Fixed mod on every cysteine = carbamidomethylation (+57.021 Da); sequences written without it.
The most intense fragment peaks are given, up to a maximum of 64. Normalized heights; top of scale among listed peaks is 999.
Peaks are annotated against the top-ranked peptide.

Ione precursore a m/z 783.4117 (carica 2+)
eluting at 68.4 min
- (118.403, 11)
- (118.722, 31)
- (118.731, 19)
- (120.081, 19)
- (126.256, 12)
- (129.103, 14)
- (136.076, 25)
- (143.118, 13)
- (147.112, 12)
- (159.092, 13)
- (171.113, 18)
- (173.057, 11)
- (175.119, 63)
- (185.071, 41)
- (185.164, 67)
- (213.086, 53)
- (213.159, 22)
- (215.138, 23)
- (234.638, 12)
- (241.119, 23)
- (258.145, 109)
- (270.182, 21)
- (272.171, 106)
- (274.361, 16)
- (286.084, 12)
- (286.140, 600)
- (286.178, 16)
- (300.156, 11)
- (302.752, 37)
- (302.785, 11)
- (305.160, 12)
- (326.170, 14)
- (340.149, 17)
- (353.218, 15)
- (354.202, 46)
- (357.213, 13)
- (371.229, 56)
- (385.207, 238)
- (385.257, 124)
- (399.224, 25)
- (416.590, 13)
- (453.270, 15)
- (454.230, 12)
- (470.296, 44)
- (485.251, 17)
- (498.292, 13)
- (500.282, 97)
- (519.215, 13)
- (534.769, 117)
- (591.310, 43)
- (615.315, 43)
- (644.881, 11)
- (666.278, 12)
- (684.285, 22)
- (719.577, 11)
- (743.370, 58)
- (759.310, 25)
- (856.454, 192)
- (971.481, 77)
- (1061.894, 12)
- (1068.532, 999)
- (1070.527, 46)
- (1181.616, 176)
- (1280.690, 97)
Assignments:
175.119,y1
272.171,y2
385.257,y3
500.282,y4
615.315,y5
743.370,y6
856.454,y7
971.481,y8
1068.532,y9
534.769,y9++
1181.616,y10
591.310,y10++
1280.690,y11
173.057,b2
286.140,b3
385.207,b4
498.292,b5
258.145,a3
357.213,a4
470.296,a5
143.118,internal GI-CO
171.113,internal GI
185.164,internal IV-CO
213.086,internal PD
213.159,internal IV
270.182,internal GIV
326.170,internal LPD
454.230,internal PDIQ
684.285,internal PDIQDD
Peptide call: DGIVLPDIQDDIPR
Confidence: 0.99
Close rivals: none in contention
Modifications: none
Chemical formula: C68H112N18O24
Matched intensity: 83%
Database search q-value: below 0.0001
Protein's organism: Drosophila melanogaster
Order not fixed by the main ion series: D1-G2

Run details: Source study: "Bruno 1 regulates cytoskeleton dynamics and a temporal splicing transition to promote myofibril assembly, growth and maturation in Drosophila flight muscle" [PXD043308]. The origin of the sample is Drosophila melanogaster. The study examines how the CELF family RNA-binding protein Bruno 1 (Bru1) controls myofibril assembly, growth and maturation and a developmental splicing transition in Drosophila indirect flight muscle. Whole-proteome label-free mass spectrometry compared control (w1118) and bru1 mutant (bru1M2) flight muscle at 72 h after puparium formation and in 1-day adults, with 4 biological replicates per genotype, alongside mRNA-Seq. Sample details: material: flight muscle. Proteolytic enzyme: trypsin. Acquired on Q Exactive HF with HCD.